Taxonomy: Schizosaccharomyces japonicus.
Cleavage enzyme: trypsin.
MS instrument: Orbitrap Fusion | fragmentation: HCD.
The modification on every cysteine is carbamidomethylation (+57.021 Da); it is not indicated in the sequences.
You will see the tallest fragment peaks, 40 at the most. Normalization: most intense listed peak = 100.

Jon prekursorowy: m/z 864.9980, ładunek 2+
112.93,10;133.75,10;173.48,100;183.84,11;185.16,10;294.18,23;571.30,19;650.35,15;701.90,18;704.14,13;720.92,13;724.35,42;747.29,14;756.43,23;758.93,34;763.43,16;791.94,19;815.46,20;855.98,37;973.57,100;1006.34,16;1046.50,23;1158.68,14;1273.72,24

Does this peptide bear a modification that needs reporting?
No, none.

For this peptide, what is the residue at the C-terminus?
K = lysine.

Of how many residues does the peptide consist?
Its length is 15 residues.

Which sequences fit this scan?
VIDKDGKPLLQVEFK
Match confidence: almost certain

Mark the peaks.
294.18	y2
650.35	y5
763.43	y6
973.57	y8
1158.68	y10
1273.72	y11
758.93	y13 2+
815.46	y14 2+
571.30	b5
756.43	b7
791.94	b14 2+
185.16	a2
855.98	precursor-H2O 2+

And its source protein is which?
Heat shock protein S (SJAG_01186, B6JZZ7), residues 92 to 106.

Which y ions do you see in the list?
y2, y5, y6, y8, y10, y11, y13 and y14.

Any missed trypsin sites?
It contains 1, located after K4.

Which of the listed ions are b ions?
b5, b7 and b14.